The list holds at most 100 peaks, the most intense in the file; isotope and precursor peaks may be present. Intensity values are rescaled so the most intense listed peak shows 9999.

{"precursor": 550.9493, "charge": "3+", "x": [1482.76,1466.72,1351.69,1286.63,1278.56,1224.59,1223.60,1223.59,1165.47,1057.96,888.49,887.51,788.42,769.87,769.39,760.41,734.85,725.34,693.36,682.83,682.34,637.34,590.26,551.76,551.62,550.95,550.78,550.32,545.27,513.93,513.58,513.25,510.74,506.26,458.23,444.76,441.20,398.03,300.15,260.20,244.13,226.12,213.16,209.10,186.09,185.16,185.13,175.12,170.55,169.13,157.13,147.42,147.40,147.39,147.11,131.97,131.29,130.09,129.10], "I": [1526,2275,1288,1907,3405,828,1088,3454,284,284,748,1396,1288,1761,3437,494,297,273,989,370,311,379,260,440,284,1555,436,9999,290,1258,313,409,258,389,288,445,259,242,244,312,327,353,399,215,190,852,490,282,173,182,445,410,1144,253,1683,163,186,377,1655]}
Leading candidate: IADKPDNHEEEILK (prob. 0.99)
Formula: C71H115N19O26; Theoretical neutral mass: 1649.8261 Da; Precursor error: +0.0 ppm; Matched intensity: 43%; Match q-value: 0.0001
Labelled peaks: 129.10 (y(1)-H2O+), 130.09 (y(1)-NH3+), 147.11 (y(1)+), 157.13 (a(2)+), 185.13 (b(2)+), 244.13 (internal-DK), 260.20 (y(2)+), 300.15 (b(3)+), 506.26 (y(8)++), 510.74 (b(9)++), 513.25 (y(13)+++), 545.27 (parent-NH3+++), 550.95 (parent+++), 725.34 (y(12)-NH3++), 760.41 (y(6)+), 769.39 (y(13)++), 1223.59 (y(10)+), 1224.59 (y(10)+ isotope), 1278.56 (b(11)+), 1351.69 (y(11)+), 1466.72 (y(12)+)

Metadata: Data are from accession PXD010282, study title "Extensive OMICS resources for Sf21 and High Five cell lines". Species listed for the study: Spodoptera frugiperda and Trichoplusia ni. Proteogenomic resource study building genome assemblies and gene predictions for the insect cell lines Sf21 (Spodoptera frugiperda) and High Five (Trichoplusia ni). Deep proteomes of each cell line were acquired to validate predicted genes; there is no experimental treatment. The protein sample was treated with trypsin for digestion. Charge deconvolution was applied to those fragments whose charge was readable.